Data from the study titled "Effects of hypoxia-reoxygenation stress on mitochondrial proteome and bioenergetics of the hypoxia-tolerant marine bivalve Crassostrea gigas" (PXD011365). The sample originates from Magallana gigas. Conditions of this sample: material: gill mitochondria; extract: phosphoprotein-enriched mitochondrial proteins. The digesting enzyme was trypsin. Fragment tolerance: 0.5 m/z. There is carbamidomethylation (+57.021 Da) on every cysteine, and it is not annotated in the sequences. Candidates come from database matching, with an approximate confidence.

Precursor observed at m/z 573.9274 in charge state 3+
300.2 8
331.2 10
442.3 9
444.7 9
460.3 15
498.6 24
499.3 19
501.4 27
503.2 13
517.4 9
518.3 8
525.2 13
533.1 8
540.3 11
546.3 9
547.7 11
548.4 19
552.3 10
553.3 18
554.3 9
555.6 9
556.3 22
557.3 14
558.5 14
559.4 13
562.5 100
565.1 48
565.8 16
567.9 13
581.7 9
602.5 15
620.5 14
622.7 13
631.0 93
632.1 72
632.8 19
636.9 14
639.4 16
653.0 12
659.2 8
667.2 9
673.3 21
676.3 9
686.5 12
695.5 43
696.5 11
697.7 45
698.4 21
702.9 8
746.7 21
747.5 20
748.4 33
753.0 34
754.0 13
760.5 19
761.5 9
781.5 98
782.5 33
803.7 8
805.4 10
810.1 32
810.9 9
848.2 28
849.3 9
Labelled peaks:
533.1 y4
501.4 y8^2
602.5 y10^2
631.0 y11^2
695.5 y12^2
753.0 y13^2
781.5 y14^2
810.1 y15^2
331.2 b4
Best hit: TGGDEGSDIAFHFNPR (0.99)
Formula: C74H106N22O26 | Intensity explained: 27% | Backbone bonds with an ion: 8 of 15 | Neutral mass: 1718.760 Da | Stretches of unproven order: S7-D8, I9-H12, F13-R16